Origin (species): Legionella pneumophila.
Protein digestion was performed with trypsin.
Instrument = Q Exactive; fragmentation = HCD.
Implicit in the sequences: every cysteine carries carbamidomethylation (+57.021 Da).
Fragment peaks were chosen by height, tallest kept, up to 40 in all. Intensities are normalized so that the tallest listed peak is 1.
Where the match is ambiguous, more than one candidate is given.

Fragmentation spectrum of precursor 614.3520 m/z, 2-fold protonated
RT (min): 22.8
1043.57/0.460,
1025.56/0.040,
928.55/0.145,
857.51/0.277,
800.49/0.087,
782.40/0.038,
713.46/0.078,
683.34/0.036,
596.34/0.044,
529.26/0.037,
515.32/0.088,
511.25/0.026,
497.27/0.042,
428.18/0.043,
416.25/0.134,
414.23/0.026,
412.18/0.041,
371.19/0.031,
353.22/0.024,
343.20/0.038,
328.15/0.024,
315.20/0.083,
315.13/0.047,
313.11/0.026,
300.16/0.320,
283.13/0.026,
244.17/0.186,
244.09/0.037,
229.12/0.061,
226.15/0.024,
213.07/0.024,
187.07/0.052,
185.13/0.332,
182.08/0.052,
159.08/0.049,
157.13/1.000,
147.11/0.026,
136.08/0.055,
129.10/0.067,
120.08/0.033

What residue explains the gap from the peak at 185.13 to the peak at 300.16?
It works out to 115.03, which fits aspartate (D) (residue mass 115.03).

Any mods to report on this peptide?
The answer is no.

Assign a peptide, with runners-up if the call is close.
AIDAGSVVVTAPK (99%)

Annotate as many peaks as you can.
129.10 y(1)-H2O; 147.11 y(1); 157.13 a(2); 159.08 internal-DA-CO; 185.13 b(2); 187.07 internal-DA; 226.15 y(2)-H2O; 229.12 internal-ID; 244.09 internal-DAG; 244.17 y(2); 300.16 b(3); 315.20 y(3); 343.20 a(4); 371.19 b(4); 416.25 y(4); 515.32 y(5); 713.46 y(7); 800.49 y(8); 857.51 y(9); 928.55 y(10); 1025.56 y(11)-H2O; 1043.57 y(11)

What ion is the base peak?
The peak at m/z 157.13 is the ion a(2), which here means the first 2 residues (AI), charge 1+, minus CO.

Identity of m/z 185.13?
m/z 185.13 corresponds to b(2), i.e. the first 2 residues (AI), charge 1+.